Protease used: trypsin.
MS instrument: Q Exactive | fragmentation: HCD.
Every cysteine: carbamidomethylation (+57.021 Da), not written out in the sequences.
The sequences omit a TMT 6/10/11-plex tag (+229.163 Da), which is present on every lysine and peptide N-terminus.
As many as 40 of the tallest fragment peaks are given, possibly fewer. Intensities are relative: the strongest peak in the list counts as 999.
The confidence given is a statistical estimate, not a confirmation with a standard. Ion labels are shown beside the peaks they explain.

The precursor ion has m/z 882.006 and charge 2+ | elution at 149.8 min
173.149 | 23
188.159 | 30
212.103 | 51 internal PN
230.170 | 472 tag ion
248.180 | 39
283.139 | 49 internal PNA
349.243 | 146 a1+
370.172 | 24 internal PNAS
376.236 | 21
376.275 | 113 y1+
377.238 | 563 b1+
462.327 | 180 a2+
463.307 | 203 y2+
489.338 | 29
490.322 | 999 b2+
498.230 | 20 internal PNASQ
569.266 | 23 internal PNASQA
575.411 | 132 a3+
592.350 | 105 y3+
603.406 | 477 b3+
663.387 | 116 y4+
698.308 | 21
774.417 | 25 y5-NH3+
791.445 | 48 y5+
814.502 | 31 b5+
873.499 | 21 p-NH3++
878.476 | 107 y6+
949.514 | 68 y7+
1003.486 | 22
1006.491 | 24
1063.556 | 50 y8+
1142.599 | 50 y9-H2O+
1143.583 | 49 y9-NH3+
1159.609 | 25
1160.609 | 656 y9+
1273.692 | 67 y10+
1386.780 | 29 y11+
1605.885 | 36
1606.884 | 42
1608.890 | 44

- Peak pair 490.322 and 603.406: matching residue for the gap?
  A gap of 113.084 fits leucine or isoleucine (L/I), residue mass 113.084.

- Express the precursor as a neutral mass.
  First m/z − 1.00728, then × 2: 1761.997 Da.

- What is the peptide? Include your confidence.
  {"FLIPNASQAESK": "99%"}

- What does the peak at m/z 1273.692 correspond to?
  The ion y10+ accounts for m/z 1273.692: the last 10 residues (IPNASQAESK), charge 1+.

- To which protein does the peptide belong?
  14-3-3 protein zeta/delta (YWHAZ, P63104), residues 104 to 115.

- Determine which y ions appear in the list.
  y1, y2, y3, y4, y5, y6, y7, y8, y9, y10 and y11.